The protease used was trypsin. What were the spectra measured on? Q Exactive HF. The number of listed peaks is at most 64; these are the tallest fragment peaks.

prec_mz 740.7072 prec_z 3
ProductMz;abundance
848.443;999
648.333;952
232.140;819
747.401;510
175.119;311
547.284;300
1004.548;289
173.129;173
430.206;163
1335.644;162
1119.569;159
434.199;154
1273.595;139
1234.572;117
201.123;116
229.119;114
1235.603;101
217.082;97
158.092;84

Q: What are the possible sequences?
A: SRADKVEVTDDGVTVTLSDGR
Confidence in the match: almost certain

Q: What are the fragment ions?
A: 158.092 (b3++), 173.129 (internal VT-CO), 175.119 (y1), 201.123 (internal VT), 217.082 (internal TD), 229.119 (internal VE), 232.140 (y2), 430.206 (b4), 434.199 (y4), 547.284 (y5), 648.333 (y6), 747.401 (y7), 848.443 (y8), 1004.548 (y10), 1119.569 (y11), 1234.572 (y12), 1273.595 (b12), 1335.644 (y13)

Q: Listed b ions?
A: b3, b4 and b12.

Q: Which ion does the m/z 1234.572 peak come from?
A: What appears at m/z 1234.572 is y12, namely the last 12 residues (DDGVTVTLSDGR), charge 1+.

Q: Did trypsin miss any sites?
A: 2, after R2 and K5.